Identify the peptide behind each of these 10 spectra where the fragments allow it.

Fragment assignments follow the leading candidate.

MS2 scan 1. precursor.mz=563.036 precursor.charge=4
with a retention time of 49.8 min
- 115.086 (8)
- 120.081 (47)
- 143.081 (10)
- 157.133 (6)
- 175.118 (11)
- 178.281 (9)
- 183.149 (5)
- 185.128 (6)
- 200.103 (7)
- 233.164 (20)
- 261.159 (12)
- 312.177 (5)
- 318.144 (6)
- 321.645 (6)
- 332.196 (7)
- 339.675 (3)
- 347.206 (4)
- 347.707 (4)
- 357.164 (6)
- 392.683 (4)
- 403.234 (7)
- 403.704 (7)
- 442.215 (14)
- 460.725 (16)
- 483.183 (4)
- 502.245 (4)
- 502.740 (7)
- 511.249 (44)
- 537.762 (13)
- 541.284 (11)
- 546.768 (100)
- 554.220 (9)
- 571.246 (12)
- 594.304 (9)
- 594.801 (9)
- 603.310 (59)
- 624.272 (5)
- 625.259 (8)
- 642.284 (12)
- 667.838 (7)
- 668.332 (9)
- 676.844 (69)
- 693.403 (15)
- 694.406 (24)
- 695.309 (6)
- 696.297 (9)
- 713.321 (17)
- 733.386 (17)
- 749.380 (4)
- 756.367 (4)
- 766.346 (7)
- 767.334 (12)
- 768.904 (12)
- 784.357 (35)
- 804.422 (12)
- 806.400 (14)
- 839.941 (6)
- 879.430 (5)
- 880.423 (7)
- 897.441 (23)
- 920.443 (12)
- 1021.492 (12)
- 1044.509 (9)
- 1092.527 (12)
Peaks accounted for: 175.12 [y1 +R], 442.22 [y3 +NH[+15.9949]], 541.28 [y4 +V], 339.68 [y5²⁺ +H], 749.38 [y6 +A], 806.40 [y7 +G], 403.70 [y7²⁺], 920.44 [y8 +N], 460.73 [y8²⁺], 1021.49 [y9 +T], 511.25 [y9²⁺], 1092.53 [y10 +A], 546.77 [y10²⁺], 603.31 [y11²⁺ +L], 676.84 [y12²⁺ +F], 733.39 [y13²⁺ +L], 768.90 [y14²⁺ +A], 804.42 [y15²⁺ +A], 839.94 [y16²⁺ +A], 143.08 [b2 +AA], 200.10 [b3 +G], 571.25 [b7], 642.28 [b8 +A], 713.32 [b9 +A], 784.36 [b10 +A], 897.44 [b11 +L], 1044.51 [b12 +F], 502.25 [y9-H2O²⁺], 502.74 [y9-NH3²⁺], 537.76 [y10-H2O²⁺], 594.30 [y11-H2O²⁺], 594.80 [y11-NH3²⁺], 667.84 [y12-H2O²⁺], 668.33 [y12-NH3²⁺], 554.22 [b7-NH3], 624.27 [b8-H2O], 625.26 [b8-NH3], 695.31 [b9-H2O], 696.30 [b9-NH3], 766.35 [b10-H2O], 767.33 [b10-NH3], 879.43 [b11-H2O], 880.42 [b11-NH3], 115.09 [a2], 756.37 [a10], 157.13 [int(AL-CO)], 185.13 [int(AL)], 233.16 [int(LF-CO)], 261.16 [int(LF)], 332.20 [int(ALF)], 403.23 [int(AALF)], 120.08 [imm F]
Match: AAGAGNEAAALFLATNGAHVNH[+15.9949]R
Estimated confidence: 0.60

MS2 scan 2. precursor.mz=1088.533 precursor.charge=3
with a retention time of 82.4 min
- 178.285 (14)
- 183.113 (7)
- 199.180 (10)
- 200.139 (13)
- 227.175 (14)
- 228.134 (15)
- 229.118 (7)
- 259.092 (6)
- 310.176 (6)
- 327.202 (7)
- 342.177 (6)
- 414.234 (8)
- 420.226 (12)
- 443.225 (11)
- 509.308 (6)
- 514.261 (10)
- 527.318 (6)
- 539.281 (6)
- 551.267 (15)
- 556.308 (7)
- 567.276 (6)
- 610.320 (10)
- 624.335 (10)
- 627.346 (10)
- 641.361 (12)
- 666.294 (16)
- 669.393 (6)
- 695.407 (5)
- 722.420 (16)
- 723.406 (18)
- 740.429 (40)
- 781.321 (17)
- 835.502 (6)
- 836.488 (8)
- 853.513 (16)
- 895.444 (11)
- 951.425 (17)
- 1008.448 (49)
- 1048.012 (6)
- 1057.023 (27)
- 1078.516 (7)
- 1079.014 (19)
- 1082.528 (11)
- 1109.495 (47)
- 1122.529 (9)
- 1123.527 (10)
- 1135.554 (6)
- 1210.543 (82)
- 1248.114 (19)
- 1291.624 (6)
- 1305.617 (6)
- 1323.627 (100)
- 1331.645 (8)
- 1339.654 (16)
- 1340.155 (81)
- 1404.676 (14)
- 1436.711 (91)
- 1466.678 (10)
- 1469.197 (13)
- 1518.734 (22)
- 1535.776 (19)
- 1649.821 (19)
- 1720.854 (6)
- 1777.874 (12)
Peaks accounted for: none made
Match: no confident match

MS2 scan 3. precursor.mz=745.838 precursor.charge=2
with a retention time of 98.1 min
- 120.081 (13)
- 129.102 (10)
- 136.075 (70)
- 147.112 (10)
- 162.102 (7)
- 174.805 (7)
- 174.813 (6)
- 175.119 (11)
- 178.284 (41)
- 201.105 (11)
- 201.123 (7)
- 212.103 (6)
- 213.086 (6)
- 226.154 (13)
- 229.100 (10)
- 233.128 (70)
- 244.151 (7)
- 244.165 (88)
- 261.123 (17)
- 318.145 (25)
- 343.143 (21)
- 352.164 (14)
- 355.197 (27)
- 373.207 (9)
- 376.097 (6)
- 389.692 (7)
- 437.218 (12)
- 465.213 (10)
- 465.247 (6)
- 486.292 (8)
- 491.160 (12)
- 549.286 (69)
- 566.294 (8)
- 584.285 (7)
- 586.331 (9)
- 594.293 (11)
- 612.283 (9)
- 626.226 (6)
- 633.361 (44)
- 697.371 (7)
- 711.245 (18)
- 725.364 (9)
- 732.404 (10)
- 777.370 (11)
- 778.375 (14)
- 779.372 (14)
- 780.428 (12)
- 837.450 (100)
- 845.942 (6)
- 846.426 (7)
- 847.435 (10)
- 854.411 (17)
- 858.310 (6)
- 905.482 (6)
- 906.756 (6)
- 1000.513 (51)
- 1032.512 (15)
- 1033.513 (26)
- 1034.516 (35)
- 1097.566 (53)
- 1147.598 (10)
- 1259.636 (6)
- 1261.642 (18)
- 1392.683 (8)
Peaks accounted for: 147.11 [y1 +K], 244.17 [y2 +P], 373.21 [y3 +E], 486.29 [y4 +L], 633.36 [y5 +F], 780.43 [y6 +F], 837.45 [y7 +G], 1000.51 [y8 +Y], 1097.57 [y9 +P], 549.29 [y9²⁺], 491.16 [b4], 711.25 [b6 +YG], 858.31 [b7 +F], 129.10 [y1-H2O], 226.15 [y2-H2O], 355.20 [y3-H2O], 376.10 [b3-H2O], 233.13 [int(YP-CO)], 261.12 [int(YP)], 318.15 [int(PYG)], 352.16 [int(GFF)], 465.21 [int(PYGF)], 465.25 [int(GFFL)], 612.28 [int(PYGFF)], 725.36 [int(PYGFFL)], 120.08 [imm F], 136.08 [imm Y]
Match: C[+39.9949]SYPYGFFLEPK
Estimated confidence: 0.70

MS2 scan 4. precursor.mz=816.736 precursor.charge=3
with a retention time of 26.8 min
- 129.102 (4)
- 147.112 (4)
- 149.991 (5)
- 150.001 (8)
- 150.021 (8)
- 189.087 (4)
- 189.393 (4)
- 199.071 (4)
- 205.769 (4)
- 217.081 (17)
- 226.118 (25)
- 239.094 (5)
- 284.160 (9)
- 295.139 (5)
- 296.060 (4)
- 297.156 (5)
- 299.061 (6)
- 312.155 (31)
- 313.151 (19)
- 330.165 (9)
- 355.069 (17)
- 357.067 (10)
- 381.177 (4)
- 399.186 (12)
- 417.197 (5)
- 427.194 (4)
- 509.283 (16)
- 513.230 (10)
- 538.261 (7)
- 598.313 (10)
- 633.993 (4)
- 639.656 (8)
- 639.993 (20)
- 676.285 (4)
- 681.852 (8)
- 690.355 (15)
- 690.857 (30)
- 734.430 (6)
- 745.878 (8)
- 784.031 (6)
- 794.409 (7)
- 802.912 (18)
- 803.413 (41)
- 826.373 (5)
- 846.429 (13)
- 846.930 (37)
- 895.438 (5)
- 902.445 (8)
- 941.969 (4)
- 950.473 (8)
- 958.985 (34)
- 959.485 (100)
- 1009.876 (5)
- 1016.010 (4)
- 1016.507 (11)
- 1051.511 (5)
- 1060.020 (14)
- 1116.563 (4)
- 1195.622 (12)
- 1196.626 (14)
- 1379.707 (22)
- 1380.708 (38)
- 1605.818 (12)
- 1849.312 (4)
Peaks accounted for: 147.11 [y1 +K], 509.28 [y4 +PQH], 734.43 [y6 +PK], 1195.62 [y10], 598.31 [y10²⁺], 1379.71 [y12 +PS], 690.36 [y12²⁺], 802.91 [y14²⁺ +PQ], 846.43 [y15²⁺ +S], 958.99 [y17²⁺ +PQ], 1016.01 [y18²⁺ +N], 217.08 [b2 +DT], 330.17 [b3 +L], 417.20 [b4 +S], 129.10 [y1-H2O], 745.88 [y13-NH3²⁺], 950.47 [y17-NH3²⁺], 199.07 [b2-H2O], 312.16 [b3-H2O], 399.19 [b4-H2O], 513.23 [b5-H2O], 189.09 [a2], 295.14 [int(PQS-H2O)], 313.15 [int(PQS)], 427.19 [int(SNPQ)], 538.26 [int(PQSPQ)], 690.86 [y12²⁺ isotope], 803.41 [y14²⁺ isotope], 846.93 [y15²⁺ isotope], 959.49 [y17²⁺ isotope], 1016.51 [y18²⁺ isotope], 1196.63 [y10 isotope], 1380.71 [y12 isotope]
Match: DTLSNPQSPQPSPYNSPKPQHK picked at isotope +1
Estimated confidence: 0.45
Competing matches: DTLSNPQ[+0.9840]SPQPSPYNSPKPQHK, 0.30; DTLSNPQSPQ[+0.9840]PSPYNSPKPQHK, 0.10
Taxon: Homo sapiens

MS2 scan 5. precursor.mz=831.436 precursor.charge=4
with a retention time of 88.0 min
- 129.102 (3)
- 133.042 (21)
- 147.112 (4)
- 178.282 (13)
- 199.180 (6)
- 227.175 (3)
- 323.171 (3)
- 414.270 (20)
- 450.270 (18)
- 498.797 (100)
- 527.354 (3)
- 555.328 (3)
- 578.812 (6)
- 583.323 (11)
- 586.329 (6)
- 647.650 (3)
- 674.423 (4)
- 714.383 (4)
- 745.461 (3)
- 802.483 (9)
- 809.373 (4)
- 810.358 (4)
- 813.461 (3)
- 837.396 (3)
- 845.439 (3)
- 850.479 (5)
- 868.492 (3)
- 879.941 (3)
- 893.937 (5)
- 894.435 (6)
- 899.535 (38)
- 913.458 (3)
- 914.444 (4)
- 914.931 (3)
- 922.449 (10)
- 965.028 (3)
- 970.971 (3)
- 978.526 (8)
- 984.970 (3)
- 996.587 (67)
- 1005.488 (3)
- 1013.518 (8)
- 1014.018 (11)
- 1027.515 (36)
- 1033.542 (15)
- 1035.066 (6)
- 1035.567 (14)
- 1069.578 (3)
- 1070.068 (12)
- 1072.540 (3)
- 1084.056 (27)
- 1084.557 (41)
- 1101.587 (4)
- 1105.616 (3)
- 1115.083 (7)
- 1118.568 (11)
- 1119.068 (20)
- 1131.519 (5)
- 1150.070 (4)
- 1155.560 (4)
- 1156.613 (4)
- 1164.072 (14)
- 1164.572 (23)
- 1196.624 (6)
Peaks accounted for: 147.11 [y1 +K], 414.27 [y4 +PGL], 527.35 [y5 +L], 674.42 [y6 +F], 745.46 [y7 +A], 802.48 [y8 +G], 899.54 [y9 +P], 450.27 [y9²⁺], 996.59 [y10 +P], 498.80 [y10²⁺], 1156.61 [y11 +C[+57.0215]], 578.81 [y11²⁺], 227.18 [b2 +LL], 1131.52 [b10], 837.40 [b16²⁺], 893.94 [b17²⁺ +L], 922.45 [b18²⁺ +G], 970.97 [b19²⁺ +P], 647.65 [b19³⁺], 1027.52 [b20²⁺ +L], 1084.06 [b21²⁺ +L], 1164.07 [b22²⁺ +C[+57.0215]], 129.10 [y1-H2O], 1033.54 [b10-H3PO4], 978.53 [b20-H3PO4²⁺], 1035.07 [b21-H3PO4²⁺], 1115.08 [b22-H3PO4²⁺], 1155.56 [b22-NH3²⁺], 199.18 [a2], 323.17 [int(PPGA)], 583.32 [int(PPGAFL)], 133.04 [imm C(cam)], 894.44 [b17²⁺ isotope], 1035.57 [b21-H3PO4²⁺ isotope], 1084.56 [b21²⁺ isotope], 1164.57 [b22²⁺ isotope]
Match: LLDQPSGPRS[+79.9663]PPGPHGLGPLLC[+57.0215]PPGAFLPGLK
Estimated confidence: 0.55
Competing matches: LLDQPS[+79.9663]GPRSPPGPHGLGPLLC[+57.0215]PPGAFLPGLK, 0.25

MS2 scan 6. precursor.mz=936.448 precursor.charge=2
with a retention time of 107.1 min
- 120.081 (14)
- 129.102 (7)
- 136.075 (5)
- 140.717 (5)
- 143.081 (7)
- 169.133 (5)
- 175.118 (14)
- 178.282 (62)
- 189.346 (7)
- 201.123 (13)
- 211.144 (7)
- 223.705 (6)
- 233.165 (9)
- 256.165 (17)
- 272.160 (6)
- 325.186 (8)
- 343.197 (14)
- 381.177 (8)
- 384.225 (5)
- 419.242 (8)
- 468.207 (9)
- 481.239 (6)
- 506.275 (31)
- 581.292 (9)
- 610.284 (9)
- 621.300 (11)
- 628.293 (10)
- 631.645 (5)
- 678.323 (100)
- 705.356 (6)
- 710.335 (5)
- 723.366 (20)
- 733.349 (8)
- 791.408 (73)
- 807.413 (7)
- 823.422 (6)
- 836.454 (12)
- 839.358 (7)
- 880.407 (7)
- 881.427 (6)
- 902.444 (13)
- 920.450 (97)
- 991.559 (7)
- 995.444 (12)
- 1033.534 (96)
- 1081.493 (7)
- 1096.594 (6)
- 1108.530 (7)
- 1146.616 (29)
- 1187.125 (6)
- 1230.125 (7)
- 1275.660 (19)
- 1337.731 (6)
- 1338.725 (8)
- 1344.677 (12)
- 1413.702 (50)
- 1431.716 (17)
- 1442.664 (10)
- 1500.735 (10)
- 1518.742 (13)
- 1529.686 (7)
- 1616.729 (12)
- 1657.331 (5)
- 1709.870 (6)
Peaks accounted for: 175.12 [y1 +R], 419.24 [y3 +LM], 506.28 [y4 +S], 621.30 [y5 +D], 678.32 [y6 +G], 791.41 [y7 +L], 920.45 [y8 +E], 1033.53 [y9 +L], 1146.62 [y10 +L], 1275.66 [y11 +E], 1442.66 [y12 +S[+79.9663]], 1529.69 [y13 +S], 1616.73 [y14 +S], 143.08 [b2 +AA], 256.17 [b3 +L], 343.20 [b4 +S], 839.36 [b8], 902.44 [y8-H2O], 1344.68 [y12-H3PO4], 1431.72 [y13-H3PO4], 1518.74 [y14-H3PO4], 325.19 [b4-H2O], 628.29 [b7-H3PO4], 1096.59 [b11-H3PO4], 201.12 [int(LS)], 272.16 [int(ALS)]
Match: AALSSS[+79.9663]ELLELGDSLMR
Estimated confidence: 0.98
Taxon: Homo sapiens | Stretches of unproven order: L15-M16

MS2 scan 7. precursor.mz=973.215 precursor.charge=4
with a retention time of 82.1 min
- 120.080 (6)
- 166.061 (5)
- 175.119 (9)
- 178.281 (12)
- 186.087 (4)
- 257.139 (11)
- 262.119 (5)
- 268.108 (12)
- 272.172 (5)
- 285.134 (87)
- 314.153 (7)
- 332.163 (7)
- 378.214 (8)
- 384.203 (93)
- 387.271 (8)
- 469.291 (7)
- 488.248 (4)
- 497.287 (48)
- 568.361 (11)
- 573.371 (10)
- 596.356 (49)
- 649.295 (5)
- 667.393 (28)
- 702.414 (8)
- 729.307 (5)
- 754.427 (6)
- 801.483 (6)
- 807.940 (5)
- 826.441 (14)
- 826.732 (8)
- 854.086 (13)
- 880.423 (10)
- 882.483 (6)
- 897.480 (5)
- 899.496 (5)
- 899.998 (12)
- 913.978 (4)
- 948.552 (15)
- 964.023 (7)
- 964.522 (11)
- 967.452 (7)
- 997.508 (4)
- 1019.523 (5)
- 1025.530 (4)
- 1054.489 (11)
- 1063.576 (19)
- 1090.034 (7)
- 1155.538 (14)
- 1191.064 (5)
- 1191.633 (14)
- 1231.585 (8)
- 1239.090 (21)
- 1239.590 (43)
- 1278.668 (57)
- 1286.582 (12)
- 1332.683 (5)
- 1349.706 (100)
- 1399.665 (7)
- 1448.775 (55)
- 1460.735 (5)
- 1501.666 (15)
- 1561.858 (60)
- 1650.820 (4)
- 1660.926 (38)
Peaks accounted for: 175.12 [y1 +R], 272.17 [y2 +P], 488.25 [y4 +SE], 826.44 [y7 +PIQ], 897.48 [y8 +A], 1025.53 [y9 +Q], 1399.67 [y12 +NME], 1239.09 [y23²⁺], 186.09 [b2 +NA], 649.30 [b6], 120.08 [imm F], 1239.59 [y23²⁺ isotope]
Match: NANSYVMVGTFNLPSDGSAVDVHINMEQAPIQSEPR picked at isotope +2
Estimated confidence: 0.85
Taxon: Homo sapiens | Stretches of unproven order: N1-A2, N3-V6, M7-L13, P14-I24, N25-E27, P30-Q32, S33-E34

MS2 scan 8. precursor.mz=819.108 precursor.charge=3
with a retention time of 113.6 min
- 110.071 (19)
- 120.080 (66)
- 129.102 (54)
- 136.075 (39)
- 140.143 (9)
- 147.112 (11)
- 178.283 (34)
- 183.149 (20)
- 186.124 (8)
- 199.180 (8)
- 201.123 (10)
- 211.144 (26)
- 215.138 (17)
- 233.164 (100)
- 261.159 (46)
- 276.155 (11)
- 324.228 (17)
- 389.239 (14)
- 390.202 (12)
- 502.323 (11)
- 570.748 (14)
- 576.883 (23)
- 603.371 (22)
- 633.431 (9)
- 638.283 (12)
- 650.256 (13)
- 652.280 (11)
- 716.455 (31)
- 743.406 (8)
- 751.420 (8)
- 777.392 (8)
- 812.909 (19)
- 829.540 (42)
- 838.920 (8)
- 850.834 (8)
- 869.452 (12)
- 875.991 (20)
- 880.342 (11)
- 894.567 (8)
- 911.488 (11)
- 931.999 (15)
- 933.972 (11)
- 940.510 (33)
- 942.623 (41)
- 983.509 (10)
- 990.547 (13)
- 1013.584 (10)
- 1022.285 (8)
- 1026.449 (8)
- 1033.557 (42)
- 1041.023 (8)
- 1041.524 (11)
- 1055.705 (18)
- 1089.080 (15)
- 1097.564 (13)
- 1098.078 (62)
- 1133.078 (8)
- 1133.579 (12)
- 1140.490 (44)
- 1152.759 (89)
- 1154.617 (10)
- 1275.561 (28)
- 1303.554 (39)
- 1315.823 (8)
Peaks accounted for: 147.11 [y1 +K], 276.16 [y2 +E], 389.24 [y3 +L], 502.32 [y4 +L], 603.37 [y5 +T], 716.46 [y6 +L], 829.54 [y7 +L], 942.62 [y8 +L], 1055.71 [y9 +L], 1152.76 [y10 +P], 576.88 [y10²⁺], 1315.82 [y11 +Y], 940.51 [y16²⁺], 1033.56 [y18²⁺ +SV], 1098.08 [y19²⁺ +E], 1154.62 [y20²⁺ +L], 261.16 [b2 +FL], 390.20 [b3 +E], 1026.45 [b9], 1140.49 [b10 +N], 1303.55 [b11 +Y], 129.10 [y1-H2O], 932.00 [y16-NH3²⁺], 1089.08 [y19-H2O²⁺], 233.16 [a2], 1275.56 [a11], 183.15 [int(PL-CO)], 211.14 [int(PL)], 215.14 [int(LT)], 324.23 [int(PLL)], 120.08 [imm F], 136.08 [imm Y]
Match: FLESVEGNQNYPLLLLTLLEK plus a sodium ion in place of a proton (+21.982 Da), site not determined
Estimated confidence: 0.90
Taxon: Homo sapiens

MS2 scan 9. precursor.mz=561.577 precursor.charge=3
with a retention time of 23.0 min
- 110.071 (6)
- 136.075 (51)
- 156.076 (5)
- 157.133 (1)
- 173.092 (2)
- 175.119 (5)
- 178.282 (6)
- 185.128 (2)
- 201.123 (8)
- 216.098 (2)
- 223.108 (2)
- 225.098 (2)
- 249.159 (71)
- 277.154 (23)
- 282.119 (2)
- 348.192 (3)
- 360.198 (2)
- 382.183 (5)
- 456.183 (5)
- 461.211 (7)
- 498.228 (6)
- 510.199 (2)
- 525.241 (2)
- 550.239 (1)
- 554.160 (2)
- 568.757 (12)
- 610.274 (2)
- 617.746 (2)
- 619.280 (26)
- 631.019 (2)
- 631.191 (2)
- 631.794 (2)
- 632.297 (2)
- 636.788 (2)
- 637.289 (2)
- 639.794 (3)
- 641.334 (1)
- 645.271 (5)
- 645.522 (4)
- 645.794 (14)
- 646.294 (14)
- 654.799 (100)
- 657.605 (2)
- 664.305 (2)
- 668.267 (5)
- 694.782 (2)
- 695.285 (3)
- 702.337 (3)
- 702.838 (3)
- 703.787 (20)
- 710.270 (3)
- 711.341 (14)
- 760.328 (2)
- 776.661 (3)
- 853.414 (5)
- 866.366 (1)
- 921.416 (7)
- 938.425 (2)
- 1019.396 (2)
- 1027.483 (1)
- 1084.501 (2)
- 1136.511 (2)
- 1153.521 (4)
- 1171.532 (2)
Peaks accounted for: 156.08 [y1 +H], 554.16 [y5], 1019.40 [y9], 510.20 [y9²⁺], 617.75 [y11²⁺ +SQ], 668.27 [y12²⁺ +T], 703.79 [y13²⁺ +A], 760.33 [y14²⁺ +L], 277.15 [b2 +YL], 348.19 [b3 +A], 225.10 [y2-H3PO4], 282.12 [y3-H3PO4], 456.18 [y5-H3PO4], 921.42 [y9-H3PO4], 461.21 [y9-H3PO4²⁺], 525.24 [y10-H3PO4²⁺], 1136.51 [y11-H3PO4], 568.76 [y11-H3PO4²⁺], 619.28 [y12-H3PO4²⁺], 654.80 [y13-H3PO4²⁺], 694.78 [y13-H2O²⁺], 711.34 [y14-H3PO4²⁺], 249.16 [a2], 157.13 [int(LA-CO)], 173.09 [int(AT)], 185.13 [int(LA)], 216.10 [int(SQ)], 110.07 [imm H], 136.08 [imm Y], 695.29 [y13-H2O²⁺ isotope]
Match: YLATSQPRPDSSGS[+79.9663]H
Estimated confidence: 0.60
Competing matches: YLATSQPRPDSS[+79.9663]GSH, 0.20; YLATSQPRPDS[+79.9663]SGSH, 0.15
Taxon: Homo sapiens

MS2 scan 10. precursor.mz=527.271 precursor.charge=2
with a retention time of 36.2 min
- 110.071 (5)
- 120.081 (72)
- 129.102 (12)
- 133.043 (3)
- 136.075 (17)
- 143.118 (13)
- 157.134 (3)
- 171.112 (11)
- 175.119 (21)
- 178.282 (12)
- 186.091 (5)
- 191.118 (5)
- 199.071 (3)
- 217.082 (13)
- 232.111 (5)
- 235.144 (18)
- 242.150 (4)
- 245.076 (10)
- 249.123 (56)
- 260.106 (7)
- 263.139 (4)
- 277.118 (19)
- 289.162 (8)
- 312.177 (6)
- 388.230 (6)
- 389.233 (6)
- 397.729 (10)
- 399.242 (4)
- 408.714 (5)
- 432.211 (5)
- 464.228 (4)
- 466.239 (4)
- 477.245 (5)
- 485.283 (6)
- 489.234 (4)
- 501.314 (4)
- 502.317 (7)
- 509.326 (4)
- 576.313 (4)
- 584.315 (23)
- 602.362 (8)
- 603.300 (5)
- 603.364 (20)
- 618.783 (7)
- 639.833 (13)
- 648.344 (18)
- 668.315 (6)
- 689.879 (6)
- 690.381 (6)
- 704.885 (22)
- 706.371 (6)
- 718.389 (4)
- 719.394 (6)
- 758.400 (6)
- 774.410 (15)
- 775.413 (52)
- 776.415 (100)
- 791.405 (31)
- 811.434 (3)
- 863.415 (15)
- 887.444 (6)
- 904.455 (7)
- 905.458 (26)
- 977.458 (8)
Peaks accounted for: 477.25 [y4], 576.31 [y5 +V], 791.41 [y7 +SQ], 263.14 [b2 +YV], 129.10 [y1-H2O], 235.14 [a2], 136.08 [imm Y]
Match: YVSQVSWGK
Estimated confidence: 0.45

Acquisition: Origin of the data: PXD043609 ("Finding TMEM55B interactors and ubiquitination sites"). Source organism: Homo sapiens. The protease here was trypsin. Setup: Orbitrap Fusion Lumos, HCD.